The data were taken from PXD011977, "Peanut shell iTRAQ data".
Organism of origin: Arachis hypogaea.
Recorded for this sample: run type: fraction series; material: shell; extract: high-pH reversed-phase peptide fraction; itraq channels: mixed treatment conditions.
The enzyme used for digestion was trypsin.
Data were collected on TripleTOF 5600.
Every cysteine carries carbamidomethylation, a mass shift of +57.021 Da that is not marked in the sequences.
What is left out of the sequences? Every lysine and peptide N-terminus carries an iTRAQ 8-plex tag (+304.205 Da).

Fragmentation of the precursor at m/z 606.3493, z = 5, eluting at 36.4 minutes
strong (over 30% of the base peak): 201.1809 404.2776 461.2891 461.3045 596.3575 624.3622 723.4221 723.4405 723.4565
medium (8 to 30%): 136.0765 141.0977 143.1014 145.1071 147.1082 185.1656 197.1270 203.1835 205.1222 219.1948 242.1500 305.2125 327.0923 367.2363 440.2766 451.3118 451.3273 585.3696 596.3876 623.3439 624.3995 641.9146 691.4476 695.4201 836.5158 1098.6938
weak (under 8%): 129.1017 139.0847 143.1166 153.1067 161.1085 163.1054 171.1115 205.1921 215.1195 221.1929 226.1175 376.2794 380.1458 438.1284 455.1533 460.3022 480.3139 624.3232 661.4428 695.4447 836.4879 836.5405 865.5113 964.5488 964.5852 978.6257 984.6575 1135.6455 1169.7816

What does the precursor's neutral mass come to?
The neutral mass is 3026.710 Da, from (m/z − 1.00728) × 5.

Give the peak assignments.
451.31: y1 | 984.66: y3 | 1098.69: y4 | 1169.78: y5 | 585.37: y5²⁺ | 641.91: y6²⁺ | 691.45: y7²⁺ | 404.28: b1 | 461.30: b2 | 624.36: b3 | 723.44: b4 | 836.52: b5 | 964.59: b6 | 1135.65: b8 | 376.28: a1 | 596.36: a3 | 695.44: a4 | 143.12: int(VA-CO) | 171.11: int(VA) | 242.15: int(IQ) | 136.08: imm. Y | 305.21: whole tag

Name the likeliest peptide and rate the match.
VGYVIQGNNGVAGIVLANTKK, probability 0.99

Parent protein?
Cupin type-1 domain-containing protein (Ahy_B03g062349, A0A444ZU18), residues 57 to 77.